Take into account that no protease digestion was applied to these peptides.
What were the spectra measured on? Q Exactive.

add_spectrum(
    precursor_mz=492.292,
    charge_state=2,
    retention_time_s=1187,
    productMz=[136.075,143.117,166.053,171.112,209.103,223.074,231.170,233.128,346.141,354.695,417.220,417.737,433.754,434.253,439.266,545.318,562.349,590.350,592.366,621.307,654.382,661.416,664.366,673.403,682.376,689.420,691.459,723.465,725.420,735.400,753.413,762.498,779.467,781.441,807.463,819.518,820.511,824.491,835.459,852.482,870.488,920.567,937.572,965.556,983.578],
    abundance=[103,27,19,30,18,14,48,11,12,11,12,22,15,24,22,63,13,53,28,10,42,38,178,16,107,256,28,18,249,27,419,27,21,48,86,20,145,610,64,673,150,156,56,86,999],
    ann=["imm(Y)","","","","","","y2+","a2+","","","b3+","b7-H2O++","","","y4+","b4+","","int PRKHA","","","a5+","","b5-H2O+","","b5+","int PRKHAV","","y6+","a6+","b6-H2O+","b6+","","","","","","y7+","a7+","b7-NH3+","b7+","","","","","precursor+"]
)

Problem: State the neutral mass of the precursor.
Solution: 982.569 Da, found by subtracting 1.00728 from the m/z and multiplying the difference by 2.

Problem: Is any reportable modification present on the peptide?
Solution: Negative.

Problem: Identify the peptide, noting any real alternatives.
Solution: YPRKHAVL
Reliability: 99%
Runners-up: none found

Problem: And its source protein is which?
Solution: Coatomer subunit gamma-1 (COPG1, Q9Y678), residues 390 to 397.

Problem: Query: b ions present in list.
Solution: b3, b4, b5, b6 and b7.

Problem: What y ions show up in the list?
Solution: y2, y4, y6 and y7.